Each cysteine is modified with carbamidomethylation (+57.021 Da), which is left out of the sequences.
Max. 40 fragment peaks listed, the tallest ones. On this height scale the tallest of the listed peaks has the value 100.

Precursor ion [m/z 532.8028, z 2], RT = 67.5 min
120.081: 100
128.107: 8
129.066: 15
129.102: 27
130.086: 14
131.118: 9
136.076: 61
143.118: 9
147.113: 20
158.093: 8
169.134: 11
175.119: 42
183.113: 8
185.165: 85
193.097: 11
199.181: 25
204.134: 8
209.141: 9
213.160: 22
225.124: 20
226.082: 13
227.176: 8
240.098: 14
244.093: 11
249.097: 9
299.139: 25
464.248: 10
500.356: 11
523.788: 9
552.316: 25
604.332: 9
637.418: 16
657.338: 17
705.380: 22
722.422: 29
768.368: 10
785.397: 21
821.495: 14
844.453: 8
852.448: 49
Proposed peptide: VIFTEQTVK, probability 99%
Mods: none; Formula: C49H81N11O15; Mass error: -0.3 ppm; Cleavages seen: 4 of 8; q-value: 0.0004; Precursor neutral mass: 1063.591 Da
Fragment ions:
ion	m/z
y1	147.113
y5	604.332
y6	705.380
y7	852.448
b2	213.160
y1-H2O	129.102
y1-NH3	130.086
a2	185.165
imm. F	120.081

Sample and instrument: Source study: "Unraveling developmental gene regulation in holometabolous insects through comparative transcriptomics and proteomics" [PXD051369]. This sample is of Bombyx mori origin. Protease used: trypsin. Spectra from Orbitrap Exploris 480, fragmentation method HCD.